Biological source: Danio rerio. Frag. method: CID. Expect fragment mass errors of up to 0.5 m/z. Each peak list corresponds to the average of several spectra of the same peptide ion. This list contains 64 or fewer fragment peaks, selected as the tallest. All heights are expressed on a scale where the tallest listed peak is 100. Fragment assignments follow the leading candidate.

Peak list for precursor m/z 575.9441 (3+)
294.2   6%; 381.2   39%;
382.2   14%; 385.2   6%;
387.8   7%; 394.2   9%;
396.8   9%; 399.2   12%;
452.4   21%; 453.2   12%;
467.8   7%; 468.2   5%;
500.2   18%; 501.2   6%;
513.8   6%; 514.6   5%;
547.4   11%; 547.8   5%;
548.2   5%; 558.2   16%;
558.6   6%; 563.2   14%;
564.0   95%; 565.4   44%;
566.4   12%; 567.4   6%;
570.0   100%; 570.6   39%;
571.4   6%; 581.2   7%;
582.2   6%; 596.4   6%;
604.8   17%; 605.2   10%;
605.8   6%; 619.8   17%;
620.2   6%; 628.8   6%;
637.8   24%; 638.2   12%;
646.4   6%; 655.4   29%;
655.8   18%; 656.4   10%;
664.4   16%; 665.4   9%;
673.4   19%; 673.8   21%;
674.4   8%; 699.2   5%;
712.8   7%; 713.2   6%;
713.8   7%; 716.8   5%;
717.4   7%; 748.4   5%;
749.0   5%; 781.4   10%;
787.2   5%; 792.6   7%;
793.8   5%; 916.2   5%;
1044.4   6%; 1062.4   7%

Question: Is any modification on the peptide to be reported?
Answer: The answer is no.

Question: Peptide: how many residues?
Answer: Its length is 16 residues.

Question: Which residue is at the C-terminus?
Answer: Lysine, written K.

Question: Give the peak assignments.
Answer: y2 +FK (294.2), y3 +S (381.2), y4 +A (452.4), y5 +I (565.4), y6 +V (664.4), y7 +Q (792.6), y7++ (396.8), y11++ (604.8), y12++ +T (655.4), y13++ +D (712.8), y14++ +A (748.4), b9++ (467.8), b10 +Q (1062.4), b12++ +VI (637.8), b13++ +A (673.8), b4-H2O (399.2), b5-H2O (500.2), b8-H2O++ (394.2), b10-H2O (1044.4), b15-H2O++ (781.4), y10++ or y5-H2O (547.4), prec-H2O+++ (570.0), y3 iso1 (382.2), b5-H2O iso1 (501.2), y5 iso1 (566.4), y6 iso1 (665.4)

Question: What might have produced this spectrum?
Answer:
1) ETADTDTAEQVIASFK (confident)

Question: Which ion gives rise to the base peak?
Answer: It is prec-H2O+++ at m/z 570.0: the whole peptide after loss of water.

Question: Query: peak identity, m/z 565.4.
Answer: Peak at m/z 565.4, assigned y5: the last 5 residues (IASFK), charge 1+.

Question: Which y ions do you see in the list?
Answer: y2, y3, y4, y5, y6, y7, y11, y12, y13 and y14.